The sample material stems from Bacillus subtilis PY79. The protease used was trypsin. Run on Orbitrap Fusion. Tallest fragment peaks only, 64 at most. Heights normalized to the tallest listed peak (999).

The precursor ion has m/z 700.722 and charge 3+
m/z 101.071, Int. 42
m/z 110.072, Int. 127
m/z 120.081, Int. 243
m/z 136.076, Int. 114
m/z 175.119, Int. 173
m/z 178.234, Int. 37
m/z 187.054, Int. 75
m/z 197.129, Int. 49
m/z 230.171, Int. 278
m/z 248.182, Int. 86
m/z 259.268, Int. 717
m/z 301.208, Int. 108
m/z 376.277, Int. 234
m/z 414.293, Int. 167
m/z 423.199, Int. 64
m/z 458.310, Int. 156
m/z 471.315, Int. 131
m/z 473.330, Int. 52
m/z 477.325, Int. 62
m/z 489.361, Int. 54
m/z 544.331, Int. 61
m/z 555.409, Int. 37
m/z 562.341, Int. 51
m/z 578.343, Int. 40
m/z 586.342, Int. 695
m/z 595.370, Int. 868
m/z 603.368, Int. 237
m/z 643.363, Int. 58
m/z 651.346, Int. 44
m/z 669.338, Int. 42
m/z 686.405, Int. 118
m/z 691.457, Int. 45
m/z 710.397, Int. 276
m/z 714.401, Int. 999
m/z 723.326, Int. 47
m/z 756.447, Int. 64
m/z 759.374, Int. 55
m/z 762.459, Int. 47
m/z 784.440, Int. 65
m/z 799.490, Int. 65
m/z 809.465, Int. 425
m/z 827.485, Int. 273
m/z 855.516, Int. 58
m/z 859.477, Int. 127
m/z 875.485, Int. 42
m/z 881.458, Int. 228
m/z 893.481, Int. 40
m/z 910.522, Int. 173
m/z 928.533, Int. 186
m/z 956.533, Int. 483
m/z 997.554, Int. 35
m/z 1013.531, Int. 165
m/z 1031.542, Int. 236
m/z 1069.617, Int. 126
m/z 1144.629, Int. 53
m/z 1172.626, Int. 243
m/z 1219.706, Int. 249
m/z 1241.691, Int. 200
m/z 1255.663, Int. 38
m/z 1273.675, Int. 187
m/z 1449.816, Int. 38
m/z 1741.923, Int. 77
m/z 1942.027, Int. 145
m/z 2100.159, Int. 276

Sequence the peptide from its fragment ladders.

The precursor appears at m/z 700.722 with charge 3+; its neutral mass is 2099.144 Da.

y ions, from the C-terminus, starting at water plus a proton (19.018):
y1 175.119: +156.101 = R
y(n) 458.310: +283.191 = a gap, left open
y(n) 595.370: +137.060 = H
y(n) 710.397: +115.027 = D
y(n) 809.465: +99.068 = V
y(n) 956.533: +147.068 = F
y(n) 1069.617: +113.084 = L/I
y(n) 1172.626: +103.009 = C
y(n) 1273.675: +101.049 = T
Intact peptide (MH+) less the final y ion: 826.48 = a gap, left open

For the b series, read from the N-terminus and start from a proton (1.007):
b1 301.208: +300.201 = A with the terminal +229.16
b2 414.293: +113.085 = L/I
b3 471.315: +57.022 = G
b4 586.342: +115.027 = D
b5 714.401: +128.059 = Q
b6 827.485: +113.084 = L/I
b7 928.533: +101.048 = T
b8 1031.542: +103.009 = C
b9 1144.629: +113.087 = L/I

What the steps support is (+229.16)-ALGDQLTCLFVDH(283.191 Da)R; they leave the rest open. Read L as L or I.

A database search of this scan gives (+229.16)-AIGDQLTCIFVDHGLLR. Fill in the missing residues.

GLL weighs 283.190, for the gap of 283.191.
The whole peptide comes to 2099.140 Da, against 2099.144 measured.

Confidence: firm, 99%
Fragment assignments: 714.401 = b5, 595.370 = y5, 586.342 = b4, 956.533 = y8, 809.465 = y7, 230.171 = cleaved tag, 2100.159 = precursor, 710.397 = y6, 827.485 = b6, 1172.626 = y10, 120.081 = immonium F, 1031.542 = b8, 1273.675 = y11, 928.533 = b7, 175.119 = y1, 910.522 = b7-H2O, 414.293 = b2, 1013.531 = b8-H2O, 458.310 = y4, 471.315 = b3, 110.072 = immonium H, 1069.617 = y9, 686.405 = a5, 301.208 = b1, 799.490 = a6, 423.199 = int DHGL, 1144.629 = b9, 101.071 = immonium Q, 578.343 = y5-NH3, 1255.663 = y11-H2O